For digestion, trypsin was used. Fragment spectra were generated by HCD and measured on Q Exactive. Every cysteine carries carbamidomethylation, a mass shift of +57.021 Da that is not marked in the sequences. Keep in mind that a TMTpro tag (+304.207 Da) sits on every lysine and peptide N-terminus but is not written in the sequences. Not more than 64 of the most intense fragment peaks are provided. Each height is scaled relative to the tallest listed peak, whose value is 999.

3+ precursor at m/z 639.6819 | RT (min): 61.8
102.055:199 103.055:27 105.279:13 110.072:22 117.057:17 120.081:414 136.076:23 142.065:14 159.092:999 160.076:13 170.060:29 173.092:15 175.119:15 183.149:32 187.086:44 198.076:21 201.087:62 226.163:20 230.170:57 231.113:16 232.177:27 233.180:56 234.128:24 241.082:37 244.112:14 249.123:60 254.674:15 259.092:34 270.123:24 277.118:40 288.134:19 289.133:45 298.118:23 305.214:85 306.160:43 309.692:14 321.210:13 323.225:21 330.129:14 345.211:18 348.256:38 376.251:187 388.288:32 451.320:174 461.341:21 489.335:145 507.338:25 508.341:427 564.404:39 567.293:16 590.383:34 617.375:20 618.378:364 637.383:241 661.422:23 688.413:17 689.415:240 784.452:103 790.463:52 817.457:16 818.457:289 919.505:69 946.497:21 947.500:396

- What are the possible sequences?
    ALEAEEWFEGK | 99%

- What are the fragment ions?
  102.055  imm. E
120.081  imm. F
159.092  imm. W
173.092  internal EA-CO
201.087  internal EA
226.163  y1++
241.082  internal EE-H2O
249.123  internal FE-CO
254.674  y2++
259.092  internal EE
277.118  internal FE
305.214  intact tag
330.129  internal EAE
348.256  a1
376.251  b1
451.320  y1
461.341  a2
489.335  b2
508.341  y2
590.383  a3
618.378  b3
637.383  y3
661.422  a4
689.415  b4
784.452  y4
790.463  a5
818.457  b5
919.505  a6
947.500  b6

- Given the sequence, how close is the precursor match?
  The theoretical m/z is 639.6798, which gives an error of +3.2 ppm.

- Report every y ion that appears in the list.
  y1, y2, y3 and y4.

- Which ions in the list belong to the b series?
  b1, b2, b3, b4, b5 and b6.